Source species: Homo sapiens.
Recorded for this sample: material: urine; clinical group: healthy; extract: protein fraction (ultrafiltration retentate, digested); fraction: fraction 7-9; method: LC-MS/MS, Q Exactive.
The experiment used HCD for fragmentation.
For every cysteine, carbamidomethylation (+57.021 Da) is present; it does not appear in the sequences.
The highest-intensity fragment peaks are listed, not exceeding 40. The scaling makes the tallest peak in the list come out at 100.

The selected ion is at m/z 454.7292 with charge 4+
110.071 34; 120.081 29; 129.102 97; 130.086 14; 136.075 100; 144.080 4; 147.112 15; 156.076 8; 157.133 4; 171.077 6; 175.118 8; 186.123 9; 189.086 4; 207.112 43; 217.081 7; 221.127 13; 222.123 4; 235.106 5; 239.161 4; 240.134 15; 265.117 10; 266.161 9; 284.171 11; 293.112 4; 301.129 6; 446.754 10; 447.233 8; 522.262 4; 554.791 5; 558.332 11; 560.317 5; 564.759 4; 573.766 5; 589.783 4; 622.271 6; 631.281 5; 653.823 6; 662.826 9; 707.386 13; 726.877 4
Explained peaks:
110.071,imm(H)
120.081,imm(F)
129.102,y1-H2O
130.086,y1-NH3
136.075,imm(Y)
147.112,y1
186.123,int GK
189.086,int TD-CO
207.112,a2
217.081,int TD
235.106,b2
265.117,int YE-CO
266.161,y2-H2O
284.171,y2
293.112,int YE
301.129,int YH
446.754,y7++
447.233,y3
554.791,y9++
560.317,y4
653.823,y11-H2O++
662.826,y11++
707.386,y5
726.877,y12++
Suggested sequence: AYEKTDTDGKFLYHK - 0.99
Mods: none; Formula: C83H122N20O26; Share of listed intensity explained: 81%; Backbone bonds with an ion: 10 of 14; Taxon: Homo sapiens; Precursor neutral mass: 1814.888 Da; Order taken from the database: A1-Y2, T5-D6, T7-D8, G9-K10